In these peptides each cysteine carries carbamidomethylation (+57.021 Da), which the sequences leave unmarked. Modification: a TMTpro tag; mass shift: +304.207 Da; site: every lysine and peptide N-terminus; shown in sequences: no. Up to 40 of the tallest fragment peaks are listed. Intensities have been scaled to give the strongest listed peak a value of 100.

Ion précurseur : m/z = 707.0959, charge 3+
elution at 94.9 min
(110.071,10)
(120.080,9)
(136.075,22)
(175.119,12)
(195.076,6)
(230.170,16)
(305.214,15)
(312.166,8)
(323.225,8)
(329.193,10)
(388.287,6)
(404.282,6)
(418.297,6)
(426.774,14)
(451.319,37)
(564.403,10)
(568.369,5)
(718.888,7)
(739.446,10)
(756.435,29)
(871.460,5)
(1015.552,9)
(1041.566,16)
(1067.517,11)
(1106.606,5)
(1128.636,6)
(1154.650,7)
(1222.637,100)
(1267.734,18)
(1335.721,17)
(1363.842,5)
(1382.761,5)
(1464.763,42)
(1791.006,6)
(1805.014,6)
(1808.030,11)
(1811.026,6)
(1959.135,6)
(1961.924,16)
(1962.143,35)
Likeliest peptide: KDLIGIDNLVTPGR
Est. probability: 0.99
PTMs: only the fixed ones
Calculated monoisotopic mass: 2118.2658 Da
Precursor error: +0.0 ppm
Matched intensity: 28%
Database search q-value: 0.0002
From protein: FERM, ARHGEF and pleckstrin domain-containing protein 1 (Farp1, F8VPU2)
Position in protein: 748-761
Taxon: Mus musculus
Interpreted peaks: 175.12 (y1+); 305.21 (cleaved tag); 312.17 (y3-NH3+); 329.19 (y3+); 426.77 (b2++); 568.37 (b5++); 739.45 (b8++); 756.44 (y7+); 871.46 (y8+); 1041.57 (y10+); 1154.65 (y11+); 1267.73 (y12+); 1363.84 (b7+); 1382.76 (y13+)

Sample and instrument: Species of origin: Mus musculus. Proteins were cut into peptides with trypsin. Instrument used: Orbitrap Fusion Lumos.